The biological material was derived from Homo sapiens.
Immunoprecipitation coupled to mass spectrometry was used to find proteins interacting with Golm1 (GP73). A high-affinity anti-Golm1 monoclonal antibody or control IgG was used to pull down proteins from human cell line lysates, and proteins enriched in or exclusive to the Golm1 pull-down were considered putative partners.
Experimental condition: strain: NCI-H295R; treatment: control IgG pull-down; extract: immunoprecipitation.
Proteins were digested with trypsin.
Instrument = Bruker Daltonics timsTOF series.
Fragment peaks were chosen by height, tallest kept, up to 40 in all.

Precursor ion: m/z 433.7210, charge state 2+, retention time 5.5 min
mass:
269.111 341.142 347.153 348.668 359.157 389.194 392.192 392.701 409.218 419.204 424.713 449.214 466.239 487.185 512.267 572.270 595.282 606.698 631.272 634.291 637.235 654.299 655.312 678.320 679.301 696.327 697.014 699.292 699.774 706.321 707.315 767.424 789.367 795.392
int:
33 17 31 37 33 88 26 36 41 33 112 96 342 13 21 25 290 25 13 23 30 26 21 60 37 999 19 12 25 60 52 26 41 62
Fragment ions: 409.22 (y_3 +AYR), 466.24 (y_4 +G), 595.28 (y_5 +E), 696.33 (y_6 +T), 348.67 (y_6²⁺), 795.39 (y_7 +V), 392.19 (y_3-NH3), 449.21 (y_4-NH3), 678.32 (y_6-H2O), 679.30 (y_6-NH3), 389.19 (y_7-H2O²⁺), 424.71 (prec-H2O²⁺), 359.16 (TEGA internal)
First choice: AVTEGAYR, confident
PTMs: none; Elemental formula: C37H59N11O13; Theoretical neutral mass: 865.4294 Da; Bonds covered: 5 of 7; From protein: Myosin-14 (MYH14, Q7Z406); Residues: 176-183; Residues whose order the peaks leave open: A6-R8